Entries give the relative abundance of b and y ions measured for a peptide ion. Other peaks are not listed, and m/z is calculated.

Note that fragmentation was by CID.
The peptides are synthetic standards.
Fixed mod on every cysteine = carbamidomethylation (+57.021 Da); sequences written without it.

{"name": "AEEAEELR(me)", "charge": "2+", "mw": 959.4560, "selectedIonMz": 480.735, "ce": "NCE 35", "m_z": [189.135, 201.087, 302.219, 330.130, 380.695, 401.167, 431.261, 445.217, 530.209, 560.304, 631.341, 659.252, 760.384, 772.336], "ab": [10, 49, 16, 17, 11, 16, 21, 4, 11, 36, 47, 7, 100, 9], "label": ["y1", "b2", "y2", "b3", "y6 2+", "b4", "y3", "y7 2+", "b5", "y4", "y5", "b6", "y6", "b7"]}

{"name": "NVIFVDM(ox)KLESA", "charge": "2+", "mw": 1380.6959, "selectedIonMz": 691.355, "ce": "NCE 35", "m_z": [214.119, 306.130, 327.203, 474.271, 482.252, 528.258, 538.794, 547.309, 573.340, 584.800, 603.315, 634.334, 646.831, 809.371, 908.439, 963.497, 1055.508, 1076.581, 1168.592, 1205.623], "ab": [2, 2, 7, 4, 8, 1, 28, 2, 11, 9, 100, 1, 75, 6, 5, 8, 10, 15, 4, 31], "label": ["b2", "y3", "b3", "b4", "b8 2+", "y9 2+", "b9 2+", "y5", "b5", "y10 2+", "b10 2+", "y11 2+", "b11 2+", "y7", "y8", "b8", "y9", "b9", "y10", "b10"]}

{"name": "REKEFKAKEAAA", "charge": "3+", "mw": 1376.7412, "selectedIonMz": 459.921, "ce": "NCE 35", "m_z": [161.092, 272.148, 286.151, 344.703, 345.682, 409.730, 414.246, 418.237, 445.248, 489.267, 509.296, 543.289, 546.806, 560.304, 573.817, 609.336, 611.327, 644.854, 688.399, 690.357], "ab": [6, 4, 8, 12, 8, 53, 22, 100, 14, 6, 8, 57, 12, 45, 18, 47, 2, 49, 6, 10], "label": ["y2", "b4 2+", "b2", "y7 2+", "b5 2+", "b6 2+", "b3", "y8 2+", "b7 2+", "y5", "b8 2+", "b4", "y10 2+", "y6", "b9 2+", "b10 2+", "y11 2+", "b11 2+", "y7", "b5"]}

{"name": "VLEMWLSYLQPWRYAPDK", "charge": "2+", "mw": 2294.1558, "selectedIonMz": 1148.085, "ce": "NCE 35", "m_z": [342.202, 359.193, 430.230, 473.243, 593.293, 659.322, 749.394, 762.386, 772.406, 818.928, 851.942, 859.438, 911.967, 933.474, 935.473, 968.993, 977.488, 1017.519, 1022.502, 1032.526, 1042.009, 1075.032, 1098.551, 1135.586, 1160.585, 1263.644, 1273.669, 1436.732, 1523.764, 1636.848, 1702.877, 1822.927, 1865.941, 1936.978], "ab": [1, 17, 3, 2, 4, 7, 8, 3, 8, 5, 1, 3, 9, 2, 4, 4, 17, 4, 10, 100, 12, 2, 5, 5, 8, 5, 21, 14, 35, 14, 8, 4, 8, 47], "label": ["b3", "y3", "y4", "b4", "y5", "b5", "y6", "y12 2+", "b6", "y13 2+", "b13 2+", "b7", "y14 2+", "b14 2+", "y7", "b15 2+", "y15 2+", "b16 2+", "b8", "y8", "y16 2+", "b17 2+", "y17 2+", "b9", "y9", "b10", "y10", "y11", "y12", "y13", "b13", "y14", "b14", "b15"]}

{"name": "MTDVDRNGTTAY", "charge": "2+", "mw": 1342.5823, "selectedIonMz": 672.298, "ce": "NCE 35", "m_z": [233.095, 253.118, 348.122, 354.166, 445.195, 447.191, 449.207, 455.214, 495.719, 498.741, 512.235, 546.243, 556.254, 562.218, 581.761, 606.778, 626.278, 718.319, 782.379, 832.362, 889.383, 897.406, 990.431, 996.474, 1091.479, 1111.501, 1162.516, 1212.549], "ab": [6, 16, 10, 10, 1, 9, 6, 4, 3, 13, 4, 14, 9, 9, 100, 6, 9, 13, 12, 13, 10, 33, 38, 10, 36, 20, 14, 3], "label": ["b2", "y2", "b3", "y3", "b8 2+", "b4", "y8 2+", "y4", "b9 2+", "y9 2+", "y5", "b10 2+", "y10 2+", "b5", "b11 2+", "y11 2+", "y6", "b6", "y7", "b7", "b8", "y8", "b9", "y9", "b10", "y10", "b11", "y11"]}

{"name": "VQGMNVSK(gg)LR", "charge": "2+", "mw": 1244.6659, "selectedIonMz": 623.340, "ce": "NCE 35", "m_z": [228.134, 285.156, 288.203, 415.746, 416.196, 479.742, 481.266, 509.777, 530.341, 536.284, 573.806, 617.373, 629.308, 716.441, 830.484, 958.477, 961.525, 1018.546, 1071.562], "ab": [15, 11, 13, 1, 5, 2, 2, 22, 18, 4, 18, 53, 3, 21, 38, 7, 12, 100, 10], "label": ["b2", "b3", "y2", "y6 2+", "b4", "b8 2+", "y7 2+", "y8 2+", "y3", "b9 2+", "y9 2+", "y4", "b6", "y5", "y6", "b8", "y7", "y8", "b9"]}

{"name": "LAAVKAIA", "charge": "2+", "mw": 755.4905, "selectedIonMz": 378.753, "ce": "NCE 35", "m_z": [185.128, 256.166, 277.687, 286.692, 322.211, 334.229, 355.234, 402.271, 483.329, 501.340, 554.366, 572.377, 643.414, 667.450], "ab": [42, 7, 3, 2, 2, 8, 7, 8, 3, 12, 3, 100, 13, 12], "label": ["b2", "b3", "b6 2+", "y6 2+", "y7 2+", "b7 2+", "b4", "y4", "b5", "y5", "b6", "y6", "y7", "b7"]}